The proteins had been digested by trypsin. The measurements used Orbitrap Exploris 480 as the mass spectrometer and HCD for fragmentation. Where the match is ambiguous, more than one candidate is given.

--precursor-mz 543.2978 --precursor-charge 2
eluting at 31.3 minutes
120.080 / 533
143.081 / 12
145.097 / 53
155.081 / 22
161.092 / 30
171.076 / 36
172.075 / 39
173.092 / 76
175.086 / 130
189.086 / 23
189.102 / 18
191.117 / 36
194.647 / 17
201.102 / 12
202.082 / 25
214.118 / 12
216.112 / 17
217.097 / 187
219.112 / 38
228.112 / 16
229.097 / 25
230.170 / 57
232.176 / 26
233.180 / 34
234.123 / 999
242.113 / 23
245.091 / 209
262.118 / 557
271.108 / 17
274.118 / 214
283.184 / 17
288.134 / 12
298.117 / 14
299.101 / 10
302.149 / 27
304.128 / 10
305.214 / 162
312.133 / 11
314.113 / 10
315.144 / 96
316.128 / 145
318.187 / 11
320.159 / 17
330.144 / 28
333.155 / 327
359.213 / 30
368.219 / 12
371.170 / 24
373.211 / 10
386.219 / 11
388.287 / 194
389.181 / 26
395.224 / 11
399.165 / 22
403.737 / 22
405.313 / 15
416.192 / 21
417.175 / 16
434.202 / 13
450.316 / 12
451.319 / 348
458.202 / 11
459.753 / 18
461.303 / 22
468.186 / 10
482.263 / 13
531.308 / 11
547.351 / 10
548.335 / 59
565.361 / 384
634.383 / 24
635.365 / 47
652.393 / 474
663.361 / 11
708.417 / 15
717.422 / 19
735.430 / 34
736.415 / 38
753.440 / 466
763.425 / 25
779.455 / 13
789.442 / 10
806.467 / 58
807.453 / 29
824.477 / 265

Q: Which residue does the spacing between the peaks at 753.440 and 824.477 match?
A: The peaks are 71.037 apart, matching alanine (A) with residue mass 71.037.

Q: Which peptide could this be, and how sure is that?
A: {"NFATSNK[+304.2071]": "99%"}

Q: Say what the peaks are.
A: Imm-F (120.080) | internal-AT-28 (145.097) | internal-AT-18 (155.081) | internal-TS-28 (161.092) | internal-TS-18 (171.076) | internal-AT (173.092) | internal-TS (189.086) | internal-FA-28 (191.117) | internal-SN (202.082) | internal-FA (219.112) | a2 (234.123) | b2-17 (245.091) | b2 (262.118) | internal-FAT-18 (302.149) | intact tag (305.214) | b3-18 (315.144) | b3-17 (316.128) | internal-FAT (320.159) | b3 (333.155) | y4-18^2 (368.219) | y5-18^2 (403.737) | b4-18 (416.192) | b4-17 (417.175) | b4 (434.202) | y1 (451.319) | y2-18 (547.351) | y2-17 (548.335) | y2 (565.361) | y3-18 (634.383) | y3-17 (635.365) | y3 (652.393) | y4-18 (735.430) | y4-17 (736.415) | y4 (753.440) | y5-18 (806.467) | y5-17 (807.453) | y5 (824.477)

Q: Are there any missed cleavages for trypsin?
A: Count: 0.